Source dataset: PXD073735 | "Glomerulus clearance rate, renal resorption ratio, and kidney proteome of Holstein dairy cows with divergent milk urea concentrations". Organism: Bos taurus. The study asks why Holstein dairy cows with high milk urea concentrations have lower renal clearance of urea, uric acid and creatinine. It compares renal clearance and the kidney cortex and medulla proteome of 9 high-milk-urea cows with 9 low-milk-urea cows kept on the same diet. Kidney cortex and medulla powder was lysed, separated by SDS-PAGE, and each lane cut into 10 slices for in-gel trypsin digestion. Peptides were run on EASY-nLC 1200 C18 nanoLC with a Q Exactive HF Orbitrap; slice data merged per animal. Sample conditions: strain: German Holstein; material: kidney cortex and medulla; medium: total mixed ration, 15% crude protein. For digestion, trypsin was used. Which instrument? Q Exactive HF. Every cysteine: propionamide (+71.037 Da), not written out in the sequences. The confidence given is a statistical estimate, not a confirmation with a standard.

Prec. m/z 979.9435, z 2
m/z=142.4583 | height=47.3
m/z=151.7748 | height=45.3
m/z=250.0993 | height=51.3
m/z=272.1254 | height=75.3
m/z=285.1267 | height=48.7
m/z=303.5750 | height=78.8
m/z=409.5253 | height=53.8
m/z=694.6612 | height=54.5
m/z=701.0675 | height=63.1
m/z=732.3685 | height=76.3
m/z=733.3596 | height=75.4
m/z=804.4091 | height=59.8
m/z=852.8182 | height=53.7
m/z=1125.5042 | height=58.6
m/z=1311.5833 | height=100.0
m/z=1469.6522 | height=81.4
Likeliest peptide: AEAFASAWSSM[Oxidation]GQETIEK
Est. probability: 90%
Competing matches: none
Theoretical neutral mass: 1957.8728 Da
Precursor error: -0.2 ppm
Share of listed intensity explained: 37%
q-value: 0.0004
Species: Bos taurus
Stretches of unproven order: A1-A3, F4-A5, S6-A7, S9-M11, G12-K18
Fragment matches:
m/z=142.4583 | height=47.3 | label=?
m/z=151.7748 | height=45.3 | label=?
m/z=250.0993 | height=51.3 | label=?
m/z=272.1254 | height=75.3 | label=b3+
m/z=285.1267 | height=48.7 | label=?
m/z=303.5750 | height=78.8 | label=?
m/z=409.5253 | height=53.8 | label=?
m/z=694.6612 | height=54.5 | label=?
m/z=701.0675 | height=63.1 | label=?
m/z=732.3685 | height=76.3 | label=?
m/z=733.3596 | height=75.4 | label=?
m/z=804.4091 | height=59.8 | label=y7+
m/z=852.8182 | height=53.7 | label=?
m/z=1125.5042 | height=58.6 | label=y10+
m/z=1311.5833 | height=100.0 | label=y11+
m/z=1469.6522 | height=81.4 | label=y13+